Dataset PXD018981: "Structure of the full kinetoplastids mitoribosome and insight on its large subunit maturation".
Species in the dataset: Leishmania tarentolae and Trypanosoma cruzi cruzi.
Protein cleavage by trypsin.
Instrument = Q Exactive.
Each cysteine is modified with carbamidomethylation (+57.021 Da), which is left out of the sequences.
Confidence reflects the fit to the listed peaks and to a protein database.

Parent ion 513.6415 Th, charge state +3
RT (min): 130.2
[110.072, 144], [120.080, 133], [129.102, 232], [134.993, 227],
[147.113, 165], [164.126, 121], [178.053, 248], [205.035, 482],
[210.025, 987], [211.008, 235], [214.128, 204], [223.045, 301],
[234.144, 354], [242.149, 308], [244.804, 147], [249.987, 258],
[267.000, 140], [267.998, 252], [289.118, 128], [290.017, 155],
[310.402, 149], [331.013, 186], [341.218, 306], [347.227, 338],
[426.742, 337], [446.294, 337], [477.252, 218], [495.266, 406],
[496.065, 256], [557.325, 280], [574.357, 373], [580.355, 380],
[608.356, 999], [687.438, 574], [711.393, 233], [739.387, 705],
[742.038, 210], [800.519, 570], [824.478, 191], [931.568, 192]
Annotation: y1 +K at 147.113; y2 +S at 234.144; y3 +L at 347.227; y4 +V at 446.294; y5 +Q at 574.357; y6 +L at 687.438; y7 +L at 800.519; y8 +M at 931.568; b2 +GR at 214.128; b5 +PPS at 495.266; b6 +L at 608.356; b7 +M at 739.387; b8++ +L at 426.742; y1-H2O at 129.102; y5-NH3 at 557.325; b5-H2O at 477.252; a6 at 580.355; a7 at 711.393; int. LQ at 242.149; int. LQV at 341.218
Proposed peptide: GRPPSLMLLQVLSK [99%]
Monoisotopic mass: 1537.9014 Da
Intensity explained: 60%
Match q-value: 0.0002
Observed mass: 1537.903 Da
Residues the ladder does not order: G1-R2, P3-S5